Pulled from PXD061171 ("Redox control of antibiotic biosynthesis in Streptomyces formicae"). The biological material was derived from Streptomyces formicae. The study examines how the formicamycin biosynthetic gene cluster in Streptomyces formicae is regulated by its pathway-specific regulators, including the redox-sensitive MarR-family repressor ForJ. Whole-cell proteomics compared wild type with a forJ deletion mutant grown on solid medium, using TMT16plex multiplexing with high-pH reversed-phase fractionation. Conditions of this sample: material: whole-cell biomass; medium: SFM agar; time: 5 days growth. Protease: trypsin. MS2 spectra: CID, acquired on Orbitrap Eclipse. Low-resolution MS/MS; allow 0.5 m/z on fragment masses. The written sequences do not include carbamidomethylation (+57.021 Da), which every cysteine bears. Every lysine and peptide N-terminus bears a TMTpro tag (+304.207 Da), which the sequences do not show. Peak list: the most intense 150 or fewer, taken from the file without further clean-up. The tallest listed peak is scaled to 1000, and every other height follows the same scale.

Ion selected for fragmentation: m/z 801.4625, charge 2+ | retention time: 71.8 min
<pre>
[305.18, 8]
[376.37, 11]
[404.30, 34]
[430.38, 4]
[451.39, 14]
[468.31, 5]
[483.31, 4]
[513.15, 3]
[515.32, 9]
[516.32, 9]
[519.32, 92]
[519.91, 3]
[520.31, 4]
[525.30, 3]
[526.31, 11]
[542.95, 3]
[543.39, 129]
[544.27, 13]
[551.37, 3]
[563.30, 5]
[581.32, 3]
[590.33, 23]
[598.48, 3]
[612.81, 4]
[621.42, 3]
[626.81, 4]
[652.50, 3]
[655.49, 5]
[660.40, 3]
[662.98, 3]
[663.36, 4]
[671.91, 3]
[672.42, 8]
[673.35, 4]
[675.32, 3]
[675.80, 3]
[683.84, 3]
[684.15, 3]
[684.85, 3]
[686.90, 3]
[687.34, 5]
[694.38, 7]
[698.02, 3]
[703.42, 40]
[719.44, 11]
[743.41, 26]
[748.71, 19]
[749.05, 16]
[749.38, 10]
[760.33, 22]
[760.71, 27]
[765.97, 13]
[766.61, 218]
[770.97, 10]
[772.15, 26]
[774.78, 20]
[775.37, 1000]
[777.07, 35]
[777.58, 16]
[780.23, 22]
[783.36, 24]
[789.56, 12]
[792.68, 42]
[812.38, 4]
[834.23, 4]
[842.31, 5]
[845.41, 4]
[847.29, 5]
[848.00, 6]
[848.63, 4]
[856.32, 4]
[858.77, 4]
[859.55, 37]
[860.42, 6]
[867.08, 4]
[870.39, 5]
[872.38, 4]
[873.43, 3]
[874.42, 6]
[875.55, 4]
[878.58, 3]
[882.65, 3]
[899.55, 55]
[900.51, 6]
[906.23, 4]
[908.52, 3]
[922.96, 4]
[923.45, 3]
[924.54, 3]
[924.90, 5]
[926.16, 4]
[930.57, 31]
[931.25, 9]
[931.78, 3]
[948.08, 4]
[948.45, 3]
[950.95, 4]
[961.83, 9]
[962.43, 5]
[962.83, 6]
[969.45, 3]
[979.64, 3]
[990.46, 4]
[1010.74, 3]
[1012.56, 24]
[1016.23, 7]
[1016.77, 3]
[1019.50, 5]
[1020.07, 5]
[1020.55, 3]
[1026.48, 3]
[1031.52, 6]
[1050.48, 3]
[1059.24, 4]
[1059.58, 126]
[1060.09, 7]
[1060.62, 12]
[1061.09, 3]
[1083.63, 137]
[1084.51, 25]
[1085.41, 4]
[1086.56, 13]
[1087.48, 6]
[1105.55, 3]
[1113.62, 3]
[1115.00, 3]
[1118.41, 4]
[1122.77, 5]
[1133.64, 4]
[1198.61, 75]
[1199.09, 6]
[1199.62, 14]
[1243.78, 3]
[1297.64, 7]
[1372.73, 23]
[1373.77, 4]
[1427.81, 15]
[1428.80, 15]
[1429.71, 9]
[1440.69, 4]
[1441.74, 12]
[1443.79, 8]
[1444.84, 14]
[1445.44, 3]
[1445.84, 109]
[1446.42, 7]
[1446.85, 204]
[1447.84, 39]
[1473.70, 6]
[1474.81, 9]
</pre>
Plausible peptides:
1. VDALGVAEPSIAR | firm
Elemental formula: C64[13C]7H121N17[15N]2O22; Error: -0.3 ppm; Explained intensity: 28%; Backbone bonds with an ion: 8 of 12; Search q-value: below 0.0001; Measured neutral mass: 1600.910 Da; Stretches of unproven order: P9-R13
Fragment ions: {"1083.63": "y11+", "543.39": "y5+", "1059.58": "b8+", "519.32": "b2+", "1198.61": "y12+", "899.55": "y9+", "792.68": "prec-H2O++", "703.42": "b4+", "859.55": "b6+", "404.30": "b1+", "930.57": "b7+", "743.41": "y7+", "1084.51": "y11+ 13C", "1012.56": "y10+", "590.33": "b3+", "760.33": "b5+", "544.27": "y5+ 13C", "900.51": "y9+ 13C", "860.42": "b6+ 13C"}